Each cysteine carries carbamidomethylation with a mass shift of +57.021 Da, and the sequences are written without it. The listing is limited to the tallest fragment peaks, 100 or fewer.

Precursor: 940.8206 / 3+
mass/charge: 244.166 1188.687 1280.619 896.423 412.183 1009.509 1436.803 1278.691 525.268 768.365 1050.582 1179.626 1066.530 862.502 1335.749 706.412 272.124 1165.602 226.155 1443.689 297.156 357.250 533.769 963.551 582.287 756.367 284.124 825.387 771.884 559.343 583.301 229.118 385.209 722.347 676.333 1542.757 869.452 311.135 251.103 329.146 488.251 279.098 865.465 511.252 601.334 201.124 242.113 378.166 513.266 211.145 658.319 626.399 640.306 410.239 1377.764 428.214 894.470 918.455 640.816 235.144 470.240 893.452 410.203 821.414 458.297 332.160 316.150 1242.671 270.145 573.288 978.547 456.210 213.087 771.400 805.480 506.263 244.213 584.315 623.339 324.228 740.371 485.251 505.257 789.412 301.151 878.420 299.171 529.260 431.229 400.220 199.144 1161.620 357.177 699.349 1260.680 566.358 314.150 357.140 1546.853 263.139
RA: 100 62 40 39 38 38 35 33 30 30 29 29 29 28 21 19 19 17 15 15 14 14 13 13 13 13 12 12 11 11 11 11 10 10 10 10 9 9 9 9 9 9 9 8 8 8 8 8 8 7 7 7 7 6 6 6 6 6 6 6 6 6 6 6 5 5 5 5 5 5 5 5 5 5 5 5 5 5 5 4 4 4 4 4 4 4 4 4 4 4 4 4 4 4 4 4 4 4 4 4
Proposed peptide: PDAQIGWGALGVDYVVESTGVFTTIPK
Reliability: 0.45
Also possible: DPAQIGWGALGVDYVVESTGVFTTIPK [0.30]; something unlisted [0.25]
The peaks leave doubt about the order of one residue pair.
Fragment ions (best match):
244.166,y2
1280.619,b13
896.423,b9
412.183,b4
1009.509,b10
1278.691,y12
525.268,b5
768.365,b7
1050.582,y10
1179.626,y11
1066.530,b11
862.502,y8
706.412,y6
272.124,internal-GVD
1165.602,b12
226.155,y2-H2O
1443.689,b14
357.250,y3
963.551,y9
582.287,b6
284.124,b3
825.387,b8
559.343,y5
229.118,internal-VE
385.209,internal-LGVD
1542.757,b15
869.452,y16-NH3(2+)
251.103,internal-DY-CO
279.098,internal-DY
201.124,internal-VE-CO
378.166,internal-VDY
211.145,internal-IP
1377.764,y13
428.214,internal-DAQI
235.144,internal-YV-CO
458.297,y4
316.150,internal-VES
213.087,b2
805.480,y7
740.371,a7
485.251,internal-QIGW
878.420,b9-H2O
299.171,internal-QIG
199.144,internal-VV
1161.620,y11-H2O
1260.680,y12-H2O
263.139,internal-YV

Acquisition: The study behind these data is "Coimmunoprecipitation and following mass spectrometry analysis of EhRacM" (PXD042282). The biological source of the sample is Entamoeba histolytica HM-1:IMSS. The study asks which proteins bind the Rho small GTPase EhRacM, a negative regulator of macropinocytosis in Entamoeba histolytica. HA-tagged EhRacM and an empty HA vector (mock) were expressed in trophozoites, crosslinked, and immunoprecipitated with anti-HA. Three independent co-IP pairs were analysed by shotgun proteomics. Conditions of this sample: strain: HM-1:IMSS; material: trophozoites; genotype: empty vector (pEhEx-HA mock); treatment: DSP crosslinking; medium: BIS medium; extract: anti-HA co-immunoprecipitation eluate. Enzymatic digestion was performed using trypsin. Measurements were performed with Orbitrap Fusion Lumos as the instrument.